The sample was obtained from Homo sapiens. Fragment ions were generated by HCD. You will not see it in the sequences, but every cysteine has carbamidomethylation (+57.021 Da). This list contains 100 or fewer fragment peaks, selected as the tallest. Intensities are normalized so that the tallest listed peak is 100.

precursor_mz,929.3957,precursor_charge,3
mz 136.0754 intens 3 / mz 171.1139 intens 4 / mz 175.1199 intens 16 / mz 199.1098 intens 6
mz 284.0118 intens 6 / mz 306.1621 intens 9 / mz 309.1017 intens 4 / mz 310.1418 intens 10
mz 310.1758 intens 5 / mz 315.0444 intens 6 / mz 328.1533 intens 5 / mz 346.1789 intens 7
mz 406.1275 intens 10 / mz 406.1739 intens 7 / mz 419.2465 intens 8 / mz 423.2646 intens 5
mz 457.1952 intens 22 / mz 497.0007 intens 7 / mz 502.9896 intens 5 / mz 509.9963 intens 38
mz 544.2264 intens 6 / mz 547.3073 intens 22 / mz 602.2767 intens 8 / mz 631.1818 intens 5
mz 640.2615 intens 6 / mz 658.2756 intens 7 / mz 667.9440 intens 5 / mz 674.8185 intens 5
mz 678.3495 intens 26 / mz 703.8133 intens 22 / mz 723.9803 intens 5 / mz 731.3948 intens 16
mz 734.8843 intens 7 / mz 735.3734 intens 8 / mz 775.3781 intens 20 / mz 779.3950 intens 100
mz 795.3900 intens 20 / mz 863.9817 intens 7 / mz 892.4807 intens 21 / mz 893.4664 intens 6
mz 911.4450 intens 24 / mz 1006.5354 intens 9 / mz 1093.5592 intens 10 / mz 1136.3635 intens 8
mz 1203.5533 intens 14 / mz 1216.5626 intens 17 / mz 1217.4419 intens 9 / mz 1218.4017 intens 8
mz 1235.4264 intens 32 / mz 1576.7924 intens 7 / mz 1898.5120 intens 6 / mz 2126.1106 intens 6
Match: CCNDEGLECVPTEESNITMQIMR - 0.90
Elemental formula: C109H180N32O43S5
Calculated monoisotopic mass: 2785.1486 Da
Intensity explained: 44%
Source protein: Vascular endothelial growth factor A, long form (VEGFA, P15692)
Protein positions: 266-288
Protein's organism: Homo sapiens
Precursor neutral mass: 2785.165 Da
Peak assignments: 779.3950 y6, 678.3495 y5, 547.3073 y4, 457.1952 internal-PTEE, 892.4807 y7, 775.3781 y13(2+), 175.1199 y1, 1093.5592 y9, 310.1418 internal-PTE-H2O, 306.1621 y2, 1006.5354 y8, 419.2465 y3, 658.2756 internal-PTEESN, 544.2264 internal-PTEES, 328.1533 internal-PTE